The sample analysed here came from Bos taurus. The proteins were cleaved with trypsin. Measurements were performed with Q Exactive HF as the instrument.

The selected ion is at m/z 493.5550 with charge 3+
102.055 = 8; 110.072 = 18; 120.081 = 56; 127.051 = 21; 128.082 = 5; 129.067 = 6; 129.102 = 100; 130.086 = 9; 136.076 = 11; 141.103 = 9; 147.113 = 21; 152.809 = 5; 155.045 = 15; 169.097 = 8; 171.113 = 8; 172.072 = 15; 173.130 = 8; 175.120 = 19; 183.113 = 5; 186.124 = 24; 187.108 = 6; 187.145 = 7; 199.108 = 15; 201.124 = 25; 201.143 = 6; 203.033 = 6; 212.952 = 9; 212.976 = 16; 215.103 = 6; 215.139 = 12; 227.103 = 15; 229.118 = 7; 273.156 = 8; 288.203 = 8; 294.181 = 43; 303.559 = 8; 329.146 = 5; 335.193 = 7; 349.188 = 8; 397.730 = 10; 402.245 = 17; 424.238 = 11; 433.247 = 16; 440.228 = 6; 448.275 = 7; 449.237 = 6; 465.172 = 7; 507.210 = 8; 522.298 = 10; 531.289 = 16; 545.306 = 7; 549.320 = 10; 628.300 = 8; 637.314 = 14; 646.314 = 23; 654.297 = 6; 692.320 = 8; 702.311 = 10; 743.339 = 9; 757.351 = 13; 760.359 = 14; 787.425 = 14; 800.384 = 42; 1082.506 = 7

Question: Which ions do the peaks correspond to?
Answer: [(175.120, "y1 +R"), (288.203, "y2 +L"), (402.245, "y3 +N"), (531.289, "y4 +E"), (646.314, "y5 +D"), (760.359, "y6 +N"), (654.297, "y11++"), (172.072, "b2 +GN"), (628.300, "y5-H2O"), (743.339, "y6-NH3"), (702.311, "y12-H2O++"), (155.045, "b2-NH3"), (102.055, "Imm-E"), (120.081, "Imm-F")]

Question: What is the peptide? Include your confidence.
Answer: GNPESSFNDENLR (prob. 0.99)

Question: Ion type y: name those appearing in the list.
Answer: y1, y2, y3, y4, y5, y6 and y11.

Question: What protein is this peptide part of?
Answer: Cytochrome P450 2D14 (CYP2D14, Q01361), residues 287 to 299.

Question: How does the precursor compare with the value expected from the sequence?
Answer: From the calculated m/z, 493.5551, an error of -0.1 ppm follows.